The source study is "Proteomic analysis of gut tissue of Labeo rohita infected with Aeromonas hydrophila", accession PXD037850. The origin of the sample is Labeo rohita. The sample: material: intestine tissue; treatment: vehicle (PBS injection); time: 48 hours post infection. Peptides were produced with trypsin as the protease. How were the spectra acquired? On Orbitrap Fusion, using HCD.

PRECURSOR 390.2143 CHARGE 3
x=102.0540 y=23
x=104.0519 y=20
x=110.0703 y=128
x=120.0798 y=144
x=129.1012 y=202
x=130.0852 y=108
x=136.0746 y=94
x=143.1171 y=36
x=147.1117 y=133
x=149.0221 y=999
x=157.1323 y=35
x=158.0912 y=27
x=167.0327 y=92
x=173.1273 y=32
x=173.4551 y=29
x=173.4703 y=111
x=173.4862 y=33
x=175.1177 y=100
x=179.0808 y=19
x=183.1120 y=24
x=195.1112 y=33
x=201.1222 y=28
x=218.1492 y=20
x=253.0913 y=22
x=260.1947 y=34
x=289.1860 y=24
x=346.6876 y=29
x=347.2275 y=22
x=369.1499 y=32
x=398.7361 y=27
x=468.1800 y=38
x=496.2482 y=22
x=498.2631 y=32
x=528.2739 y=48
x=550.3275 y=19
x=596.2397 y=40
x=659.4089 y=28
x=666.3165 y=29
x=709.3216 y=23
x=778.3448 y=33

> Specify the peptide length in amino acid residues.
Residue count: 11.

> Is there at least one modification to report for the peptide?
No modification to report.

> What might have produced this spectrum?
#1 ISGDHAQLSLK, probability 99%

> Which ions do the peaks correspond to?
m/z 129.1012: y1-H2O
m/z 147.1117: y1
m/z 110.0703: immonium H
m/z 130.0852: y1-NH3
m/z 528.2739: y10^2
m/z 260.1947: y2
m/z 173.1273: a2
m/z 201.1222: b2
m/z 659.4089: y6
m/z 398.7361: y7^2
m/z 183.1120: b2-H2O
m/z 709.3216: b7
m/z 347.2275: y3

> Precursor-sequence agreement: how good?
theoretical_mz=390.2155; error=-3.2 ppm.

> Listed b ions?
b2 and b7.

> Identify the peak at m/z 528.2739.
Ion y10^2 is the peak at m/z 528.2739: the last 10 residues (SGDHAQLSLK), charge 2+.